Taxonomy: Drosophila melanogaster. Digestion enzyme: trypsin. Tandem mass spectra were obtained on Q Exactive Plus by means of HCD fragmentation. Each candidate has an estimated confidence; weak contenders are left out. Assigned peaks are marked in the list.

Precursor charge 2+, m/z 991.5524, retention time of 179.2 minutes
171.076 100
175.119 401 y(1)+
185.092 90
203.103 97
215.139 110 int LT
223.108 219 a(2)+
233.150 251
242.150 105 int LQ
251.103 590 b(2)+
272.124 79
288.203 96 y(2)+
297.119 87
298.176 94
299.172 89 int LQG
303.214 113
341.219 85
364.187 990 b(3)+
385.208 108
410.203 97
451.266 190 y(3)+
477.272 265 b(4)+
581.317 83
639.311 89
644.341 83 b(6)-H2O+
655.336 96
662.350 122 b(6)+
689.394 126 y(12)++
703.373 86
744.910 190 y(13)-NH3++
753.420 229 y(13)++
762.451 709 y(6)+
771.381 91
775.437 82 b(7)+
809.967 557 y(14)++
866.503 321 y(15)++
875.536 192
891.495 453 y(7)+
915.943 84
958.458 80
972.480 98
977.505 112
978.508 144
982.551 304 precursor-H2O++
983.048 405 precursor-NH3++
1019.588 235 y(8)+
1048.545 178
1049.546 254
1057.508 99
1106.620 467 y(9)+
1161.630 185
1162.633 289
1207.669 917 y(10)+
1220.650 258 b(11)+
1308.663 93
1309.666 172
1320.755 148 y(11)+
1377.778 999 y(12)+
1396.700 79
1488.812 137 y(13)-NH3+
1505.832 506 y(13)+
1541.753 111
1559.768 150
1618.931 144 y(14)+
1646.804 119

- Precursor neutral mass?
  It comes to 1981.090 Da, via (m/z − 1.00728) × 2.

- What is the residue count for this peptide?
  17 amino acid residues.

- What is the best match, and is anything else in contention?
  SYLLQGLTSKEPTLYIR
Confidence: confident
Probable second peptide in the scan: DVSLSHPQIALM[Oxidation]SYSTTI/2 at m/z 990.00, with y(2)+ 233.150, b(6)+ 639.311, b(9)+ 977.505, b(10)+ 1048.545, b(11)+ 1161.630, b(12)+ 1308.663